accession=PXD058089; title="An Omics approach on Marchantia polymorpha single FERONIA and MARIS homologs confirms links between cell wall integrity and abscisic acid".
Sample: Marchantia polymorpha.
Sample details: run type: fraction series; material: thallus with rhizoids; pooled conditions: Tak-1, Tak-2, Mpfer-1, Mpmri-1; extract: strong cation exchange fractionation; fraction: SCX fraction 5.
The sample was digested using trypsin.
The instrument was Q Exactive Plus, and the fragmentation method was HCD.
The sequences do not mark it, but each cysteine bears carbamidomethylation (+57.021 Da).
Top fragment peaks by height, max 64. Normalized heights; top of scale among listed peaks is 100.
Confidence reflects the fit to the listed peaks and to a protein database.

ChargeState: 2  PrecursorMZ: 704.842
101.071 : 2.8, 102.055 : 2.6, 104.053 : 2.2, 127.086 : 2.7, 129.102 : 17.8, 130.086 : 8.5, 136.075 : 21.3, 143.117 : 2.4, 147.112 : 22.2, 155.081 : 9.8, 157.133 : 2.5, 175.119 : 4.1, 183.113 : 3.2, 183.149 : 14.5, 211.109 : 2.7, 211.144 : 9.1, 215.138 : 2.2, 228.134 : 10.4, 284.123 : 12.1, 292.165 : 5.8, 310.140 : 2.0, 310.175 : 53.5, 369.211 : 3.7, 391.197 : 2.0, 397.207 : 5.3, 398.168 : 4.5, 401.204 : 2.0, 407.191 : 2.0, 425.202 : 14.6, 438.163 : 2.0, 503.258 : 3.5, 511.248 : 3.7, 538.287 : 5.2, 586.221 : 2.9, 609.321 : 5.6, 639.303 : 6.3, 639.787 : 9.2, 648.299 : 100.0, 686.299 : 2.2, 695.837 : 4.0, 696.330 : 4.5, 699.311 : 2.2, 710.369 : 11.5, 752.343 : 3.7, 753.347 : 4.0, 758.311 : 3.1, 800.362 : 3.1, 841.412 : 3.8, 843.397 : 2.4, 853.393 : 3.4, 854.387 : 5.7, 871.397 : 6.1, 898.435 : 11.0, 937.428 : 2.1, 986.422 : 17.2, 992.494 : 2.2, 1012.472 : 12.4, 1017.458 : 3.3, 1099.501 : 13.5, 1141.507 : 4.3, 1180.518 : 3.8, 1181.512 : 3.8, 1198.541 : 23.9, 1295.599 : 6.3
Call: LPGENGMTAIDYK [99%]
Matched intensity: 84%; Protein: Acid phosphatase (AXG93_2931s1040, A0A176VX63); Protein positions: 300-312; Organism: Marchantia polymorpha; Measured neutral mass: 1407.669 Da; Residues the ladder does not order: none
Annotated peaks:
mz,ion
648.299,y12 2+
310.175,y2
1198.541,y11
147.112,y1
136.075,Y immonium
129.102,y1-H2O
425.202,y3
183.149,a2
1099.501,b11
1012.472,y9
284.123,int(PGE)
710.369,y6
898.435,y8
155.081,int(PG)
639.787,y12-NH3 2+
211.144,b2
130.086,y1-NH3
639.303,y12-H2O 2+
1295.599,y12
871.397,b9
292.165,y2-H2O
609.321,y5
397.207,b4
538.287,y4
696.330,parent-NH3 2+
398.168,int(PGEN)
1141.507,y10
695.837,parent-H2O 2+
1181.512,y11-NH3
1180.518,y11-H2O
841.412,y7
511.248,b5
369.211,a4
853.393,b9-H2O
800.362,b8
127.086,int(PG-CO)
102.055,E immonium
843.397,a9
699.311,b7
104.053,M immonium
407.191,y3-H2O
401.204,int(TAID)